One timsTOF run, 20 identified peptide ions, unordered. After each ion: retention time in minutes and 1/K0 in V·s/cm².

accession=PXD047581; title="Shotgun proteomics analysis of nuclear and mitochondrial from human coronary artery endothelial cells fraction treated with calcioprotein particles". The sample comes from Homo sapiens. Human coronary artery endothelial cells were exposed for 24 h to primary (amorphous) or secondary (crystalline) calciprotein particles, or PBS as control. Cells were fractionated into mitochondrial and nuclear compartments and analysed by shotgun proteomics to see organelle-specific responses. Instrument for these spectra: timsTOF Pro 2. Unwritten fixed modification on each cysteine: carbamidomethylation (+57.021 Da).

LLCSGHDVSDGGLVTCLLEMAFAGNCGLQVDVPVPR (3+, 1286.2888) RT 53.9 min; 1/K0 = 1.162
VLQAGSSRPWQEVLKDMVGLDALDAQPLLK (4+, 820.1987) RT 51.5 min; 1/K0 = 1.052
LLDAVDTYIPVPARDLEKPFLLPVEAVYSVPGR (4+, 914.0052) RT 51.9 min; 1/K0 = 1.128
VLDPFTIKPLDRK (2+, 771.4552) RT 30.3 min; 1/K0 = 1.026
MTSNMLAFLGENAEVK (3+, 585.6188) RT 43.7 min; 1/K0 = 0.878
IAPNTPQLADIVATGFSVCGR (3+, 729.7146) RT 47.2 min; 1/K0 = 0.995
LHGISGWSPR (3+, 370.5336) RT 16.7 min; 1/K0 = 0.699
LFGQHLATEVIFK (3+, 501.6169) RT 36.1 min; 1/K0 = 0.762
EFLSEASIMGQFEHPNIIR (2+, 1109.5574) RT 45.6 min; 1/K0 = 1.333
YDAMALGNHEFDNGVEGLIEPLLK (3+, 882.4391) RT 50.7 min; 1/K0 = 1.109
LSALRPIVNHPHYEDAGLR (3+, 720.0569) RT 20.7 min; 1/K0 = 0.997
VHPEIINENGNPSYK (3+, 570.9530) RT 15.2 min; 1/K0 = 0.782
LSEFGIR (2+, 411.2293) RT 19.6 min; 1/K0 = 0.746
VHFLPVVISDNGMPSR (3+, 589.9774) RT 36.7 min; 1/K0 = 0.806
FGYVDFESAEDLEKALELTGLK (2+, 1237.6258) RT 52.0 min; 1/K0 = 1.482
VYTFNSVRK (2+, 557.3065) RT 11.5 min; 1/K0 = 0.872
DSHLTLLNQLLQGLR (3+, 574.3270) RT 51.1 min; 1/K0 = 0.824
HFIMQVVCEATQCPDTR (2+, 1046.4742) RT 32.4 min; 1/K0 = 1.165
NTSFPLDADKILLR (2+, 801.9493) RT 40.5 min; 1/K0 = 1.096
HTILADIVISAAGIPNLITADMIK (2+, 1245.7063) RT 54.1 min; 1/K0 = 1.346